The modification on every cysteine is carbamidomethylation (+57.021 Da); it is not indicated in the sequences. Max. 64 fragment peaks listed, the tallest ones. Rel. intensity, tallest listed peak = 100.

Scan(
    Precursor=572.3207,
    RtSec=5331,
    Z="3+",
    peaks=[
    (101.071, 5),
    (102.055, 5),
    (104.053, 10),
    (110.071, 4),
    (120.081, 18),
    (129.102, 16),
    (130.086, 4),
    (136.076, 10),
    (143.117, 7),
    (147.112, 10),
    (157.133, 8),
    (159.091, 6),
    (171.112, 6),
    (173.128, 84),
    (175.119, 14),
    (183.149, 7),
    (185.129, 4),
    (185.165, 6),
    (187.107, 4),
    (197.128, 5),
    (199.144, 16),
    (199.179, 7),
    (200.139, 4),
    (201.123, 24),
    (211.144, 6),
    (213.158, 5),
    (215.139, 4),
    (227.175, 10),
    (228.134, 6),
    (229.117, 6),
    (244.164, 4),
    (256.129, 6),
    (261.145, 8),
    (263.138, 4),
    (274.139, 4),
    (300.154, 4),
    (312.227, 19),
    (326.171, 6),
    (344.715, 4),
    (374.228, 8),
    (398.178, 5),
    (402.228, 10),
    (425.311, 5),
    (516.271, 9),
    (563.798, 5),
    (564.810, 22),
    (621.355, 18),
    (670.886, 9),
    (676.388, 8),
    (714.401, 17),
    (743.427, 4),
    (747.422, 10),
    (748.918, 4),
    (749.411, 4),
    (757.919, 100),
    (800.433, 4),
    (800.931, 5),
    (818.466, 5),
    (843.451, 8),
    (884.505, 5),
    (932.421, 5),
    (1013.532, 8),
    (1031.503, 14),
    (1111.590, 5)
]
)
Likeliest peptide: SISSVIPLDDRLPFR
Probability: 99%
PTMs: none | Molecular formula: C77H127N21O23 | Precursor error: -0.6 ppm | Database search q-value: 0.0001 | Measured neutral mass: 1713.940 Da
Assignments: 120.081 imm F, 173.128 a2, 175.119 y1, 183.149 int IP-28, 185.165 int VI-28, 187.107 int SV, 201.123 b2, 211.144 int IP, 213.158 int VI, 229.117 int LD, 256.129 int SSV-18, 274.139 int SSV, 326.171 int PLD, 344.715 y5(2+), 402.228 y6(2+), 564.810 y9(2+), 621.355 y10(2+), 670.886 y11(2+), 714.401 y12(2+), 748.918 y13-18(2+), 749.411 y13-17(2+), 757.919 y13(2+), 1111.590 y9-17

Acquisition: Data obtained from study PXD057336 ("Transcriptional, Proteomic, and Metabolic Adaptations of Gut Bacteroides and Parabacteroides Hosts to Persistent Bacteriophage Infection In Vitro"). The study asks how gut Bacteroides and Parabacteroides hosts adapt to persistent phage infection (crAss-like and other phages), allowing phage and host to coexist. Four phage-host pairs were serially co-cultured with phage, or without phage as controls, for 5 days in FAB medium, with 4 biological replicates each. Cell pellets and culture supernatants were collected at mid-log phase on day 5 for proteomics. Digestion: trypsin. These are HCD spectra acquired on Orbitrap Exploris 480.